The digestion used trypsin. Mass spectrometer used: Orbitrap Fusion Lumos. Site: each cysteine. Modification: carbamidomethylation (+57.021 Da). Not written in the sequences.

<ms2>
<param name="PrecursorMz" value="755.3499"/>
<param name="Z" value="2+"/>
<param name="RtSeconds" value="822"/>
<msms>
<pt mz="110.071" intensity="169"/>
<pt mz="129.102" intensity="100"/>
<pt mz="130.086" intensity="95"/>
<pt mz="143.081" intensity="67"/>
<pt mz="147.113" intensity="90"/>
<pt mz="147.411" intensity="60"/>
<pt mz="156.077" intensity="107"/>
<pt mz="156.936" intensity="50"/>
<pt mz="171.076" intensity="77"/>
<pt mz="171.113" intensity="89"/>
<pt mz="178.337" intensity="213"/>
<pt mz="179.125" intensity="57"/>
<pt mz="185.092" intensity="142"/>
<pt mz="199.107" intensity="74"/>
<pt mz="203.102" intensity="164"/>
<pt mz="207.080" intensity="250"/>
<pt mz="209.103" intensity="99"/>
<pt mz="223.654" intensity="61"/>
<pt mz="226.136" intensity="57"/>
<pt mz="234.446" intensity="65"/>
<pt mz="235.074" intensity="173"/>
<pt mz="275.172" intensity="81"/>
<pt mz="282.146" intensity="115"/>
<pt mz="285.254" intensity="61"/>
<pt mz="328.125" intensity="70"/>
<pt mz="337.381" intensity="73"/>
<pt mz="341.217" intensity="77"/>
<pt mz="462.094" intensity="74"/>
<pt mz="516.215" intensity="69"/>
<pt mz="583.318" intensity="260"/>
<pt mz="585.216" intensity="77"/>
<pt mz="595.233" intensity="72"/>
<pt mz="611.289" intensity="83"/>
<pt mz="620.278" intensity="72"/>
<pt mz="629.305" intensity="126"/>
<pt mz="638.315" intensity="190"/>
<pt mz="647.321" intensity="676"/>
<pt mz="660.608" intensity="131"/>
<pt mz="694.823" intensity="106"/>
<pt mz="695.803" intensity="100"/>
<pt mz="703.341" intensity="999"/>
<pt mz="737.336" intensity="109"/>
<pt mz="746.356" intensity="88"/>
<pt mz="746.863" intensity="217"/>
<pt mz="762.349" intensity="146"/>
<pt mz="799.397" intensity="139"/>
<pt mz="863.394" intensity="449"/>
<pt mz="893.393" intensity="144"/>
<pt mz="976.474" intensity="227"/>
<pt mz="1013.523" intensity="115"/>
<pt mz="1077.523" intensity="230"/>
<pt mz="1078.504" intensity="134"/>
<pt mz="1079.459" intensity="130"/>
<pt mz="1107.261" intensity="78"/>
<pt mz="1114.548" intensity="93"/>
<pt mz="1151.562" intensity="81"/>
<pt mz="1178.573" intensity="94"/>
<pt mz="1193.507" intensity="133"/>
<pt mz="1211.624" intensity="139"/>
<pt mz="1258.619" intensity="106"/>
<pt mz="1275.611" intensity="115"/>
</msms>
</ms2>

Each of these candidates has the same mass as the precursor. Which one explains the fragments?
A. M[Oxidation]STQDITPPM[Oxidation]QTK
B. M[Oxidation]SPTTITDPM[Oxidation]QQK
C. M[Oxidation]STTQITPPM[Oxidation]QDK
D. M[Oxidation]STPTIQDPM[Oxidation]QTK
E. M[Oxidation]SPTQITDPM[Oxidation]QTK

B. Series b and y, matched ions: 4 for A, 11 for B, 4 for C, 7 for D and 6 for E.

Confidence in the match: secure, 99%
Fragment matches: y1-H2O (129.102); y1-NH3 (130.086); y1 (147.113); b2-CH4SO (171.076); a2 (207.080); b2 (235.074); y2 (275.172); b5-H2O (516.215); y5-CH4SO (583.318); b6-H2O (629.305); y11++ (638.315); y5 (647.321); y6 (762.349); y7-CH4SO (799.397); b8 (863.394); y8 (976.474); y9-CH4SO (1013.523); y9 (1077.523); y10 (1178.573); y11-CH4SO (1211.624); y11 (1275.611)